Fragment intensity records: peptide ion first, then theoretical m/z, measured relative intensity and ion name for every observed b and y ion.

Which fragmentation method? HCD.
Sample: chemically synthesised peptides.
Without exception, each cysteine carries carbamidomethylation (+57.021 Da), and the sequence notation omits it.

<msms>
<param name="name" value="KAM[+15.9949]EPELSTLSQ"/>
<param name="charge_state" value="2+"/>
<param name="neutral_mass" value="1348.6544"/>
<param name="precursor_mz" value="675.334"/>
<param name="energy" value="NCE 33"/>
<mz>147.076 200.139 234.108 347.193 351.660 408.202 451.718 476.217 502.242 535.272 558.784 573.270 602.300 702.313 777.399 815.397 874.452 902.429 1003.477 1003.494 1116.561 1203.593</mz>
<h>67 1 100 5 3 5 1 11 1 2 1 1 2 17 1 14 2 7 14 14 9 3</h>
<label>"y1" "b2" "y2" "y3" "b6++" "b7++" "b8++" "b4" "b9++" "y5" "b10++" "b5" "b11++" "b6" "y7" "b7" "y8" "b8" "b9" "y9" "b10" "b11"</label>
</msms>

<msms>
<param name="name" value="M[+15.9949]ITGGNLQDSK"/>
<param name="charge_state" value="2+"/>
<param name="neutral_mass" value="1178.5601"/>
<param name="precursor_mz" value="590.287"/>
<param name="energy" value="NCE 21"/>
<mz>147.113 234.145 261.127 349.172 362.174 419.196 460.228 476.217 477.230 516.770 703.344 704.357 761.379 818.400 831.403 919.448 946.430 1032.532</mz>
<h>2 10 68 10 22 3 5 2 8 1 4 4 8 36 3 100 5 4</h>
<label>"y1" "y2" "b2" "y3" "b3" "b4" "y9++" "b5" "y4" "y10++" "b7" "y6" "y7" "y8" "b8" "y9" "b9" "y10"</label>
</msms>

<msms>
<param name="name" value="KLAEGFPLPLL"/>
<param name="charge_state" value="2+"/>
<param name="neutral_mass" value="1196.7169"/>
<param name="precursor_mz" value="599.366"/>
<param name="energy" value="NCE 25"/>
<mz>132.102 242.186 245.186 313.223 342.239 372.208 428.750 442.266 455.323 477.276 499.287 533.818 552.376 646.356 699.444 743.409 756.465 856.493 885.508 953.545 956.545 1066.630</mz>
<h>5 1 2 1 83 6 8 2 1 51 1 11 9 13 1 2 1 100 1 1 1 9</h>
<label>"y1" "b2" "y2" "b3" "y3" "b7++" "b8++" "b4" "y4" "b9++" "b5" "b10++" "y5" "b6" "y6" "b7" "y7" "b8" "y8" "b9" "y9" "b10"</label>
</msms>

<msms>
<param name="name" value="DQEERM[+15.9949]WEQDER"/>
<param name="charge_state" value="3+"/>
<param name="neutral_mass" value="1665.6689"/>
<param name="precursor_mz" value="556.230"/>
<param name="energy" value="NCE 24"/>
<mz>175.119 244.093 274.127 304.162 329.643 338.648 373.135 403.161 419.188 431.688 496.201 502.178 505.206 547.247 560.722 583.256 624.751 647.778 658.279 676.290 682.265 712.299 776.328 805.315 862.369 991.394 1009.404 1120.436</mz>
<h>2 29 1 18 2 1 5 2 6 2 3 1 1 28 6 8 1 26 3 13 2 100 1 4 4 5 1 5</h>
<label>"y1" "b2" "y4++" "y2" "b5++" "y5++" "b3" "b6++" "y3" "y6++" "b7++" "b4" "y7++" "y4" "b8++" "y8++" "b9++" "y9++" "b5" "y5" "b10++" "y10++" "y11++" "b6" "y6" "b7" "y7" "b8"</label>
</msms>

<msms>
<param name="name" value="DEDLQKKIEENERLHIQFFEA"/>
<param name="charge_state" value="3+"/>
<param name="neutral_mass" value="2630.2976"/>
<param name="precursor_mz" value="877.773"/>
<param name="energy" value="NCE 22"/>
<mz>219.098 360.104 366.166 513.234 641.293 754.377 814.400 857.436 870.942 939.471 996.013 1060.043 1133.577 1207.111</mz>
<h>35 25 55 52 58 21 17 32 31 85 100 94 60 31</h>
<label>"y2" "b3" "y3" "y4" "y5" "y6" "b13++" "b7" "b14++" "b15++" "b16++" "b17++" "b18++" "b19++"</label>
</msms>

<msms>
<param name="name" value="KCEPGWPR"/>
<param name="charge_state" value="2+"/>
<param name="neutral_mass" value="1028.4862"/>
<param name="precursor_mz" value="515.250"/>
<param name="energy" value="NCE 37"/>
<mz>175.119 272.172 289.133 306.666 418.175 458.251 572.250 612.325 741.368 758.329 901.398</mz>
<h>5 12 7 3 3 2 1 100 24 1 51</h>
<label>"y1" "y2" "b2" "y5++" "b3" "y3" "b5" "y5" "y6" "b6" "y7"</label>
</msms>

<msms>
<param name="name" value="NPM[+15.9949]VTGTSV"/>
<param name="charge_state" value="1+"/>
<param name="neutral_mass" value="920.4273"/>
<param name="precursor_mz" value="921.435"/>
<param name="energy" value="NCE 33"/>
<mz>205.118 212.103 359.138 458.207 464.235 559.254 563.304 616.276 717.324 807.392</mz>
<h>3 40 100 39 7 18 6 5 5 12</h>
<label>"y2" "b2" "b3" "b4" "y5" "b5" "y6" "b6" "b7" "y8"</label>
</msms>

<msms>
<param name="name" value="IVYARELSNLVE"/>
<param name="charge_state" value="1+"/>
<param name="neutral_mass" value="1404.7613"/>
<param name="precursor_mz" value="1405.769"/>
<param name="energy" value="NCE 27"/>
<mz>603.361 732.404 845.488 1046.563 1159.647 1258.715</mz>
<h>23 18 10 18 21 100</h>
<label>"b5" "b6" "b7" "b9" "b10" "b11"</label>
</msms>

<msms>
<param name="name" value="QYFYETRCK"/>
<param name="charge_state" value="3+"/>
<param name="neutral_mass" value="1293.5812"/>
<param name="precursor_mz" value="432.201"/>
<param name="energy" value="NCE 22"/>
<mz>147.113 232.126 282.650 292.129 307.143 347.171 428.703 439.198 463.245 494.730 502.237 564.292 574.745 583.769 602.261 693.335 731.304 856.398</mz>
<h>1 1 24 2 1 20 94 1 1 1 100 6 5 10 1 6 1 2</h>
<label>"y1" "y3++" "y4++" "b2" "y2" "y5++" "y6++" "b3" "y3" "b7++" "y7++" "y4" "b8++" "y8++" "b4" "y5" "b5" "y6"</label>
</msms>

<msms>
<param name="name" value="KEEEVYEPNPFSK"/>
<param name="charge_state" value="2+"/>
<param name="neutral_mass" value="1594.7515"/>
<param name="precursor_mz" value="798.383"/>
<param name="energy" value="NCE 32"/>
<mz>147.113 234.145 258.145 381.213 387.187 454.206 478.266 502.732 516.230 559.754 592.309 608.280 615.298 689.362 725.330 778.362 818.404 907.404 981.468 1004.457 1080.536 1118.500 1209.579 1215.553 1338.621 1362.621 1449.653 1467.664</mz>
<h>9 35 13 8 12 1 79 1 12 2 7 3 25 100 1 14 22 38 53 2 23 37 13 1 22 6 5 15</h>
<label>"y1" "y2" "b2" "y3" "b3" "b7++" "y4" "b8++" "b4" "b9++" "y5" "b10++" "b5" "y6" "b12++" "b6" "y7" "b7" "y8" "b8" "y9" "b9" "y10" "b10" "y11" "b11" "b12" "y12"</label>
</msms>

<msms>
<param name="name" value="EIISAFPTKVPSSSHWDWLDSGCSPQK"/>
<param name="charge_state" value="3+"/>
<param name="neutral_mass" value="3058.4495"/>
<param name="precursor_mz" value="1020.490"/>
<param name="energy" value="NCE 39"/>
<mz>147.113 243.134 275.171 356.218 372.224 443.250 459.256 514.287 619.287 661.356 676.308 763.340 808.352 878.367 991.451 1086.619 1177.531 1292.558 1478.637 1973.845</mz>
<h>10 100 14 15 95 10 29 4 8 4 13 31 3 23 12 3 12 13 6 3</h>
<label>"y1" "b2" "y2" "b3" "y3" "b4" "y4" "b5" "y5" "b6" "y6" "y7" "y13++" "y8" "y9" "b10" "y10" "y11" "y12" "y17"</label>
</msms>

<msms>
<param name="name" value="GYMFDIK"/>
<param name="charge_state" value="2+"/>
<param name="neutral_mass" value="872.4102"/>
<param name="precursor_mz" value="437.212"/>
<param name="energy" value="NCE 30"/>
<mz>147.113 221.092 260.197 327.170 352.133 375.224 408.702 522.292 653.333</mz>
<h>25 24 69 1 2 19 1 48 100</h>
<label>"y1" "b2" "y2" "y5++" "b3" "y3" "y6++" "y4" "y5"</label>
</msms>

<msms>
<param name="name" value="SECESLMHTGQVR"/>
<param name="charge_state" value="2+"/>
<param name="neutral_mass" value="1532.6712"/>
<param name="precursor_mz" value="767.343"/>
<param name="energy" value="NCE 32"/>
<mz>175.119 217.082 274.187 349.191 377.113 402.246 414.711 459.267 471.253 506.155 514.769 560.315 579.290 593.187 659.306 697.374 706.271 723.827 828.414 837.312 941.499 974.371 1028.531 1075.418 1157.573 1260.498 1317.604 1359.567</mz>
<h>20 22 6 7 43 4 2 30 2 7 13 62 5 8 45 100 7 4 87 2 34 8 59 5 29 3 20 3</h>
<label>"y1" "b2" "y2" "y6++" "b3" "y3" "y7++" "y4" "y8++" "b4" "y9++" "y5" "y10++" "b5" "y11++" "y6" "b6" "y12++" "y7" "b7" "y8" "b8" "y9" "b9" "y10" "b11" "y11" "b12"</label>
</msms>